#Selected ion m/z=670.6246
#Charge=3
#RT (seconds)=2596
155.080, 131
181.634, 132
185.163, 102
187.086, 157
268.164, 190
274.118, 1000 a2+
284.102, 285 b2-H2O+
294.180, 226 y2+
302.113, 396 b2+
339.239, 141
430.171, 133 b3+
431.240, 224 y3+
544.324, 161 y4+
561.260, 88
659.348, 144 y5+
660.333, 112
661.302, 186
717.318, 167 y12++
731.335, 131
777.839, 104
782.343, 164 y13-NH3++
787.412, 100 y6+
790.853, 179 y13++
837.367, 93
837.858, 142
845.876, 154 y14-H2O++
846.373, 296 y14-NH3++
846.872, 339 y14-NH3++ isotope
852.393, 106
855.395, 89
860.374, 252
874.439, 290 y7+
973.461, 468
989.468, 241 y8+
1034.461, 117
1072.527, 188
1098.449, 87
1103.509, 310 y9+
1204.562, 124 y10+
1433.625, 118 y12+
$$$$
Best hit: DWQFDNTNDSQDLHFK
Match probability: 99%
PTMs: none
Molecular formula: C88H120N24O31
Precursor mass error: -1.6 ppm
Backbone bonds with an ion: 12 of 15
Protein match: Chromatin-remodeling ATPase INO80 (INO80, P53115)
Neutral mass: 2008.852 Da

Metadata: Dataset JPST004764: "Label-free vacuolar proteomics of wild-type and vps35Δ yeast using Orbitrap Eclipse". This one is from Saccharomyces cerevisiae. The study asks which proteins, especially retromer cargoes, accumulate in the vacuole when the retromer subunit Vps35 is missing. Vacuoles were isolated from wild-type and vps35 deletion budding yeast grown to stationary phase and compared by label-free proteomics. Sample conditions: strain: BY4741; material: isolated vacuoles; genotype: vps35 deletion; time: stationary phase. The proteins had been digested by trypsin. Instrument used: Orbitrap Eclipse. Fragmentation used: HCD.